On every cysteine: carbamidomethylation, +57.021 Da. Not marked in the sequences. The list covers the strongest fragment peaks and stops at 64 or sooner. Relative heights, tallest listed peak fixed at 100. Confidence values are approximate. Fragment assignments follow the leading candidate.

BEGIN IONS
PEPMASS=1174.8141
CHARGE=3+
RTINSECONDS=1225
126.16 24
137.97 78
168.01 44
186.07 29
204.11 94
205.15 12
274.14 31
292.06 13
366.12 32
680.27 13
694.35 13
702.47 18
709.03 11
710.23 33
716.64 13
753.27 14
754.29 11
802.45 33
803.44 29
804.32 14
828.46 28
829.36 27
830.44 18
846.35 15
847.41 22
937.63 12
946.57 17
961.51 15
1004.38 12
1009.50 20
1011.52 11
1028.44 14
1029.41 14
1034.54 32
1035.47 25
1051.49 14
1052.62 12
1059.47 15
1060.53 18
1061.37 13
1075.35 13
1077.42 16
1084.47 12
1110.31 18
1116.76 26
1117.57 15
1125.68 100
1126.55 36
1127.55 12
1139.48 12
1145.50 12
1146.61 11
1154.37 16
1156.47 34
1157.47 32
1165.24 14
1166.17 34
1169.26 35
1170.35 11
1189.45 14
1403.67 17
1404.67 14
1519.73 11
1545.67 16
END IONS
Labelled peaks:
y19²⁺	1125.68
y2²⁺	137.97
y2	274.14
y7-H2O	828.46
y16²⁺	946.57
y20²⁺	1154.37
y7	846.35
y8	961.51
y27³⁺	1051.49
y10	1189.45
y9	1075.35
b6	694.35
y17²⁺	1004.38
Possible peptides:
- ELEHNAEETYGENDENTDDKNNDGEEQEVR - very likely
PTMs: none | Elemental formula: C139H208N42O66 | Calculated monoisotopic mass: 3521.4211 Da | Error: -0.2 ppm | Share of listed intensity explained: 25% | Protein match: Golgi integral membrane protein 4 (GOLIM4, O00461) | Organism: Homo sapiens | Neutral mass: 3521.420 Da

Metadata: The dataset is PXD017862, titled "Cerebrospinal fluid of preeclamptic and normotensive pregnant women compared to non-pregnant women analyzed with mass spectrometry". Sample species: Homo sapiens. The study asks whether pregnancy-related proteins in cerebrospinal fluid are associated with preeclampsia. CSF collected at spinal anesthesia from preeclamptic women, normotensive pregnant women and non-pregnant women was compared by label-free proteomics. Sample details: material: cerebrospinal fluid; clinical group: preeclampsia. For digestion, trypsin was used. Note that the instrument was Orbitrap Fusion Lumos. Low-resolution MS/MS; allow 0.5 m/z on fragment masses.